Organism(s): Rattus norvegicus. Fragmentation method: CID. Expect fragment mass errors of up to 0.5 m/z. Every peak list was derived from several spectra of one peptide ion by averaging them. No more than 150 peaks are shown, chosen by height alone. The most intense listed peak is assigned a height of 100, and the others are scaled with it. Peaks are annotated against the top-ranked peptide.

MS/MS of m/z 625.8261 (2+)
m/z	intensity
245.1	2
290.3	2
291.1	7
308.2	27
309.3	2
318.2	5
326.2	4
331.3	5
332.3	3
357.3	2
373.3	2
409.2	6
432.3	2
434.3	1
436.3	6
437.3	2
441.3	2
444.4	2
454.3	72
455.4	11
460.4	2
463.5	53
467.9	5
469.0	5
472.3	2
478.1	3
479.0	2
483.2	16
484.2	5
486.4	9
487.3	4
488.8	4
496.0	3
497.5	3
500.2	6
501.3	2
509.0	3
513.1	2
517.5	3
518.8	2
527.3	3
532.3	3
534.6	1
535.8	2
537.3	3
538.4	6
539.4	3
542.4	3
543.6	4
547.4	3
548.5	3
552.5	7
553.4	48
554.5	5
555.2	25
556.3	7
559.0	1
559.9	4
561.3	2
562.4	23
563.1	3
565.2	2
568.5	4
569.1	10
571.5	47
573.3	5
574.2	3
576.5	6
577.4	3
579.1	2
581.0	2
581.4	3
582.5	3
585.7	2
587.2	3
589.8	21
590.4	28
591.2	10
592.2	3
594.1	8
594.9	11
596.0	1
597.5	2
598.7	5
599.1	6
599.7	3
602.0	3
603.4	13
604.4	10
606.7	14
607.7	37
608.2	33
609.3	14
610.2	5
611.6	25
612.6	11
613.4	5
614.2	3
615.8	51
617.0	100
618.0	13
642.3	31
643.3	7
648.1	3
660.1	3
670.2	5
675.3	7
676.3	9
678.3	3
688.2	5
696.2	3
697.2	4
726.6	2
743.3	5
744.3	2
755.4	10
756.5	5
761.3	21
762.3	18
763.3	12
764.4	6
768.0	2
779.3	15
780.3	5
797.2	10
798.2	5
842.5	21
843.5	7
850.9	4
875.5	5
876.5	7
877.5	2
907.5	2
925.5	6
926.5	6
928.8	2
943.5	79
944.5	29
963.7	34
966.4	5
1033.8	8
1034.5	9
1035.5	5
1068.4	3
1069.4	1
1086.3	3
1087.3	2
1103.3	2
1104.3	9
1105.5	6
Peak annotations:
- 454.3: y4
- 555.2: y5 +T
- 642.3: y6 +S
- 755.4: y7 +L
- 842.5: y8 +S
- 943.5: y9 +T
- 308.2: b2 +FC(cam)
- 409.2: b3 +T
- 609.3: b5 +SL
- 797.2: b7 +ST
- 436.3: y4-H2O
- 537.3: y5-H2O
- 925.5: y9-H2O
- 478.1: b4-H2O
- 678.3: b6-H2O
- 779.3: b7-H2O
- 617.0: precursor-H2O(2+)
- 455.4: y4 iso1
- 556.3: y5 iso1
- 610.2: b5 iso1
- 643.3: y6 iso1
- 756.5: y7 iso1
- 780.3: b7-H2O iso1
- 798.2: b7 iso1
- 843.5: y8 iso1
- 944.5: y9 iso1
First choice: FC(cam)TSLSTPPLK
Confidence: secure, 99%
PTMs: carbamidomethylation on C2; Intensity explained: 36%; Bonds covered: 6 of 10; Protein match: Cubilin (Cubn, O70244); Residues: 664-674; Order not fixed by the main ion series: F1-C2, P8-K11